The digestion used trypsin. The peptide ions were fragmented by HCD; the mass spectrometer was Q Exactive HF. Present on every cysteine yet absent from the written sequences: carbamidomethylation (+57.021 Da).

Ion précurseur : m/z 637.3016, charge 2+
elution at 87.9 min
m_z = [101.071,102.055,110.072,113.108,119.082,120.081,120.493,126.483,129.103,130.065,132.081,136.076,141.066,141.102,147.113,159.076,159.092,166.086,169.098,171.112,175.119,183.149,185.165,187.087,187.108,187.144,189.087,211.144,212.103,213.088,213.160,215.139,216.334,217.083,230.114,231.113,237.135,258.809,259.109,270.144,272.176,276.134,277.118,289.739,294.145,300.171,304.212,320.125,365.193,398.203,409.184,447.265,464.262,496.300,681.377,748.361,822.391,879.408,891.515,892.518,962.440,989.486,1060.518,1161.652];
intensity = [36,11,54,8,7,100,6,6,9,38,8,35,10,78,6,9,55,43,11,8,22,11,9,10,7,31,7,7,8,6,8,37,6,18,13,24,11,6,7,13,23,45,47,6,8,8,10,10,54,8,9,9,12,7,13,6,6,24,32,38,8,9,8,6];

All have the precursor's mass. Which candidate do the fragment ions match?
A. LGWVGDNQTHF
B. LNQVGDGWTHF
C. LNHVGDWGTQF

Option C. The matched b and y ions number 2 for A, 1 for B and 6 for C.

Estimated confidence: 0.99
Marked peaks: immonium Q (101.071); immonium H (110.072); immonium F (120.081); immonium W (159.092); y1 (166.086); y2-H2O (276.134); y2-NH3 (277.118); y2 (294.145); b3 (365.193); int. HVGD (409.184); b4 (464.262); b7 (822.391); b8 (879.408); b9-H2O (962.440)